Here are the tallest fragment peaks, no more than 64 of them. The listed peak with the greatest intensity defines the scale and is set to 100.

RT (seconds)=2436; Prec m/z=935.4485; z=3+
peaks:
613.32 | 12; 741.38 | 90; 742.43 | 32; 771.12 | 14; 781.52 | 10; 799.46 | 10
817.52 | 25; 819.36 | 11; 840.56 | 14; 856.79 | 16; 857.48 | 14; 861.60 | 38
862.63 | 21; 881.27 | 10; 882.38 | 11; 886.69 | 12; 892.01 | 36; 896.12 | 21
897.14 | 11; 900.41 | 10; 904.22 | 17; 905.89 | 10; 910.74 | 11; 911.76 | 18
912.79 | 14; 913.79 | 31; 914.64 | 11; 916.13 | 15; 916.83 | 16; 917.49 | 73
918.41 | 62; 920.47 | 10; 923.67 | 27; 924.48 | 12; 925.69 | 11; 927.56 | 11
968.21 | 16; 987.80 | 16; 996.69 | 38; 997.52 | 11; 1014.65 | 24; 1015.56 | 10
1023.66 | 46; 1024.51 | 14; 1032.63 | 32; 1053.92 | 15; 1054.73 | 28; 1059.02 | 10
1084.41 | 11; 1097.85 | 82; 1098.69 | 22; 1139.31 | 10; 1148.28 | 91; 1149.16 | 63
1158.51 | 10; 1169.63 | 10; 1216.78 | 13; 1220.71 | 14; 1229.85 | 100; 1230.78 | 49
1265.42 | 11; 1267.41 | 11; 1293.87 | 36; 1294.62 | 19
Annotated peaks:
ion	m/z
y7	741.38
y7 isotope	742.43
y8	840.56
y19²⁺	861.60
b21²⁺	896.12
y9	927.56
y22²⁺	968.21
y23²⁺	996.69
y10	1014.65
y10 isotope	1015.56
b24-H2O²⁺	1023.66
b24²⁺	1032.63
y24²⁺	1053.92
y25²⁺	1097.85
y26²⁺	1148.28
b28²⁺	1216.78
y27²⁺	1229.85
y28²⁺	1265.42
b29²⁺	1267.41
y29²⁺	1293.87
Possible peptides:
* AFGAYTSDGGGVSSHGGAGPGSSVPTGLTPR (prob. 99%)
PTMs: none | Elemental formula: C119H182N36O43 | Theoretical neutral mass: 2803.3161 Da | Backbone bonds with an ion: 15 of 30 | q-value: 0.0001 | Measured neutral mass: 2803.324 Da

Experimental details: Sample origin: Chlamydomonas reinhardtii. Recorded for this sample: run type: fraction series; material: whole cells; fraction: 50. enzyme=trypsin. Fragmentation mode: CID. The fragment scans are low resolution (about ±0.5 m/z).